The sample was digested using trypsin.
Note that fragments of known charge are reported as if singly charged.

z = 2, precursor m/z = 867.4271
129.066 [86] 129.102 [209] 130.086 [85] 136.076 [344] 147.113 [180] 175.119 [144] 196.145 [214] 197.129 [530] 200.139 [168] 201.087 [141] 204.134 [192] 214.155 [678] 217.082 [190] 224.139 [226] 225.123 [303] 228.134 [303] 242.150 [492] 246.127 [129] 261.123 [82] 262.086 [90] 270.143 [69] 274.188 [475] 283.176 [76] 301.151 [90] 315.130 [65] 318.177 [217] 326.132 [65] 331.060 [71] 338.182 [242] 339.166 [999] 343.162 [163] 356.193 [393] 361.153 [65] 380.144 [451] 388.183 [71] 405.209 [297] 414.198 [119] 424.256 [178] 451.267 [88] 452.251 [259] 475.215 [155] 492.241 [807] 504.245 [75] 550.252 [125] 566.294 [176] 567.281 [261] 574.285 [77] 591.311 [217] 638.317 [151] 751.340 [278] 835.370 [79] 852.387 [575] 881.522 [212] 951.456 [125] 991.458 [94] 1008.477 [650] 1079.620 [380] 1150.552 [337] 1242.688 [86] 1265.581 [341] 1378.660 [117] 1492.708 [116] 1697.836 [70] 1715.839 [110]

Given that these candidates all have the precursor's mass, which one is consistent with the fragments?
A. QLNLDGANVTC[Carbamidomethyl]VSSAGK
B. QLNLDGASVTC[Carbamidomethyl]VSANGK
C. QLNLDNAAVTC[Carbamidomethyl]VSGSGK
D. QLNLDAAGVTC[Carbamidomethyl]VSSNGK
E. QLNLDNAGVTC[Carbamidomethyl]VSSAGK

D; QLNLDAAGVTC[Carbamidomethyl]VSSNGK.

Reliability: 0.99
Fragment annotation:
129.066	internal-AG
129.102	y1-H2O
130.086	y1-NH3
147.113	y1
200.139	internal-LN-CO
204.134	y2
214.155	a2
224.139	b2-H2O
225.123	b2-NH3
228.134	internal-LN
242.150	b2
262.086	internal-TC[Carbamidomethyl]
301.151	y3-NH3
315.130	internal-DAAG
318.177	y3
338.182	b3-H2O
339.166	b3-NH3
343.162	internal-NLD
356.193	b3
361.153	internal-VTC[Carbamidomethyl]
388.183	y4-NH3
405.209	y4
414.198	internal-NLDA
451.267	b4-H2O
452.251	b4-NH3
475.215	y5-NH3
492.241	y5
566.294	b5-H2O
567.281	b5-NH3
574.285	y6-NH3
591.311	y6
638.317	b6-NH3
751.340	y7
852.387	y8
951.456	y9
991.458	y10-NH3
1008.477	y10
1150.552	y12
1265.581	y13
1378.660	y14
1492.708	y15